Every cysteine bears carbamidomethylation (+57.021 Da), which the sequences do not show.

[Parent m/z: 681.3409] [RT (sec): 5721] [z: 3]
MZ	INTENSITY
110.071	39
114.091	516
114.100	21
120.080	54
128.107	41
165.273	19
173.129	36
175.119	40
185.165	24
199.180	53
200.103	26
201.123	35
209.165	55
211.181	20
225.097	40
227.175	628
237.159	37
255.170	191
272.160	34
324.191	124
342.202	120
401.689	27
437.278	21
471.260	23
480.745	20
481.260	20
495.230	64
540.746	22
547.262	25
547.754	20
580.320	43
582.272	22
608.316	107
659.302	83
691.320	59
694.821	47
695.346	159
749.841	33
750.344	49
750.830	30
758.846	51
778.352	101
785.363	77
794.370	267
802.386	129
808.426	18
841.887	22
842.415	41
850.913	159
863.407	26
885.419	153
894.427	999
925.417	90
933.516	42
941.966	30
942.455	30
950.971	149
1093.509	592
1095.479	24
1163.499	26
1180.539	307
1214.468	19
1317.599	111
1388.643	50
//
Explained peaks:
m/z 175.119: y1 +R
m/z 691.320: y5
m/z 778.352: y6 +S
m/z 925.417: y7 +F
m/z 1093.509: y9 +PA
m/z 547.262: y9^2
m/z 1180.539: y10 +S
m/z 1317.599: y11 +H
m/z 659.302: y11^2
m/z 1388.643: y12 +A
m/z 694.821: y12^2
m/z 758.846: y13^2 +Q
m/z 794.370: y14^2 +A
m/z 850.913: y15^2 +I
m/z 894.427: y16^2 +S
m/z 950.971: y17^2 +L
m/z 255.170: b2 +[Acetyl]-VL
m/z 342.202: b3 +S
m/z 749.841: y13-H2O^2
m/z 750.344: y13-NH3^2
m/z 785.363: y14-H2O^2
m/z 885.419: y16-H2O^2
m/z 941.966: y17-H2O^2
m/z 942.455: y17-NH3^2
m/z 237.159: b2-H2O
m/z 324.191: b3-H2O
m/z 437.278: b4-H2O
m/z 114.091: a1
m/z 227.175: a2
m/z 173.129: int. LS-CO
m/z 200.103: int. AQ
m/z 201.123: int. LS
m/z 225.097: int. HS
m/z 272.160: int. SIA
m/z 110.071: imm. H
m/z 120.080: imm. F
Peptide call: [Acetyl]-VLSIAQAHSPAFSCEQVR (99%)
Mods: acetylation on the N-terminus
Calculated monoisotopic mass: 2041.0051 Da
Precursor mass error: -2.1 ppm
Share of listed intensity explained: 83%
From protein: Monocyte differentiation antigen CD14 (CD14, P08571)
Protein positions: 174-191
Organism: Homo sapiens
Precursor neutral mass: 2041.001 Da
Residues the ladder does not order: P10-A11, C14-V17

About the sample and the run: Species: Homo sapiens. The peptides result from digestion with trypsin. MS2 fragmentation method: HCD.